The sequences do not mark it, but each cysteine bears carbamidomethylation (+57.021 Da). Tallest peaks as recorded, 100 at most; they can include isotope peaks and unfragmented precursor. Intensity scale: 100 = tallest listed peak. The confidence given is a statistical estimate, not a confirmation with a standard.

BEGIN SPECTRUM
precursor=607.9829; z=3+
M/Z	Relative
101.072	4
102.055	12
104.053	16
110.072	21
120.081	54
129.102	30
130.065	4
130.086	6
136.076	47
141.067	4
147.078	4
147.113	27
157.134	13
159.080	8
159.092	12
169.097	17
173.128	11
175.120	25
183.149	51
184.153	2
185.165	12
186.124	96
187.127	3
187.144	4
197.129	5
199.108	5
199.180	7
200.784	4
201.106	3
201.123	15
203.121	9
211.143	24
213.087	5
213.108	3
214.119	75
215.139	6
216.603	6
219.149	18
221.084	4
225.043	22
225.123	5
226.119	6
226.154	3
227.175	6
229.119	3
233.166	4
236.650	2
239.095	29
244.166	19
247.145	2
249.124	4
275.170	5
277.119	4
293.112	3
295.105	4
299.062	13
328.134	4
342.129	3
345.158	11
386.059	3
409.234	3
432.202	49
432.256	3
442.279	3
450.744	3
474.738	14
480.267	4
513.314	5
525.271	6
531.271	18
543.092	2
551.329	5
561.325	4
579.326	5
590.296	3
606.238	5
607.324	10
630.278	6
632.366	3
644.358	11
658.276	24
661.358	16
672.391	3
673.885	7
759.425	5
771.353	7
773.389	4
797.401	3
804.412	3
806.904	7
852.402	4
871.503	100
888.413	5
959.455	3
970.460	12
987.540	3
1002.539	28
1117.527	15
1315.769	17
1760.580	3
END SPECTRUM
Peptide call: PILLMHGTADELVPCR
Posterior probability: 99%
Modifications: only the fixed ones
Calculated monoisotopic mass: 1820.9277 Da
Mass error: -0.5 ppm
Share of listed intensity explained: 22%
Backbone bonds with an ion: 9 of 15
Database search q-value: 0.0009
Protein match: AB hydrolase-1 domain-containing protein (Tb08.26E13.490, Q57X06)
Residues: 415-430
Protein's organism: Trypanosoma brucei
Neutral mass: 1820.927 Da
Interpreted peaks: 102.055 = imm(E), 104.053 = imm(M), 110.072 = imm(H), 175.120 = y1, 183.149 = a2, 184.153 = a2 13C, 211.143 = b2, 216.603 = y3^2, 432.202 = y3, 525.271 = b10^2, 531.271 = y4, 644.358 = y5, 773.389 = y6, 797.401 = y14-18^2, 888.413 = y7, 959.455 = y8, 1117.527 = y10

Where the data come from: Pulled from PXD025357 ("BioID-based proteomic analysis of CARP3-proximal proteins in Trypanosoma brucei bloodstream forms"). The sample was taken from Trypanosoma brucei. The sample: material: cells; time: bloodstream form. The protein sample was treated with trypsin for digestion. MS instrument: Q Exactive. The peak lists were processed by MaxQuant, which moves fragments of known charge to their 1+ m/z.